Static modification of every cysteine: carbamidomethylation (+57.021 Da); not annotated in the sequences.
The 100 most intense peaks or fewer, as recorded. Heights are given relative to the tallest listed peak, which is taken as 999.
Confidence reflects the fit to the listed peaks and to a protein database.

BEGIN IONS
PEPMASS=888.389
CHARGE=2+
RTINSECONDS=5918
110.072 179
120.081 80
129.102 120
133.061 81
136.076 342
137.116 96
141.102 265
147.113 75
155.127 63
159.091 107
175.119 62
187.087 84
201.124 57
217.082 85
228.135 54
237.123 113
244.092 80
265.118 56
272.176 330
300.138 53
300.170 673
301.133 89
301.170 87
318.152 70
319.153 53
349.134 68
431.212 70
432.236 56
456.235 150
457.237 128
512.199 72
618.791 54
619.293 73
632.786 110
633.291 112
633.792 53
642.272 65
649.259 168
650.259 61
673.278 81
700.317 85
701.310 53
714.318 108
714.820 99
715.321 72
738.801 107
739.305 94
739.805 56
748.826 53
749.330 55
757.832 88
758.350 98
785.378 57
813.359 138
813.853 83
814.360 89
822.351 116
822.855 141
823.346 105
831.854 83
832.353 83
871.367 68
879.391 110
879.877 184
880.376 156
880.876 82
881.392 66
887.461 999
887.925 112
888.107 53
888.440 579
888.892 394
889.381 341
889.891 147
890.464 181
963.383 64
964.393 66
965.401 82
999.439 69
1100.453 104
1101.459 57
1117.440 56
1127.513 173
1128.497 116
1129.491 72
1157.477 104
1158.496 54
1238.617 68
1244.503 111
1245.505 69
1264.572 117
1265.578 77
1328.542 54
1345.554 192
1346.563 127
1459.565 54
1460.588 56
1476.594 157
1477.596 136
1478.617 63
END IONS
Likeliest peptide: LWMTSGHWQHYSEN
Assignment confidence: very strong
From protein: Threonine--tRNA ligase 1, cytoplasmic (TARS1, P26639)
Residues: 382-395
Order not shown by the fragments: none
Assignments: {"133.06": "y1", "349.13": "y3", "512.20": "y4", "649.26": "y5", "963.38": "y7", "1100.45": "y8", "1157.48": "y9", "1244.50": "y10", "1345.55": "y11", "673.28": "y11²⁺", "1476.59": "y12", "738.80": "y12²⁺", "831.85": "y13²⁺", "300.17": "b2", "431.21": "b3", "619.29": "b5", "813.36": "b7", "999.44": "b8", "1127.51": "b9", "1264.57": "b10", "632.79": "b10²⁺", "714.32": "b11²⁺", "757.83": "b12²⁺", "822.35": "b13²⁺", "244.09": "y2-H2O", "1328.54": "y11-NH3", "1459.57": "y12-NH3", "748.83": "b12-H2O²⁺", "749.33": "b12-NH3²⁺", "272.18": "a2", "785.38": "a7", "879.39": "parent-H2O²⁺", "879.88": "parent-NH3²⁺", "217.08": "internal SE", "110.07": "immonium H", "136.08": "immonium Y", "159.09": "immonium W", "633.29": "b10²⁺ 13C", "633.79": "b10²⁺ 13C2", "650.26": "y5 13C", "714.82": "b11²⁺ 13C", "715.32": "b11²⁺ 13C2", "739.31": "y12²⁺ 13C", "739.81": "y12²⁺ 13C2", "814.36": "b7 13C", "822.86": "b13²⁺ 13C", "832.35": "y13²⁺ 13C", "880.38": "parent-NH3²⁺ 13C", "880.88": "parent-NH3²⁺ 13C2", "964.39": "y7 13C", "1101.46": "y8 13C", "1245.51": "y10 13C", "1265.58": "b10 13C", "1346.56": "y11 13C", "1477.60": "y12 13C"}

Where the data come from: The sample was obtained from Homo sapiens. Experimental condition: material: prostate tissue, FFPE radical prostatectomy; extract: whole cell protein extract, FASP digest; method: super-SILAC spike-in, SAX fractionation, Q Exactive. Fragmentation type: HCD.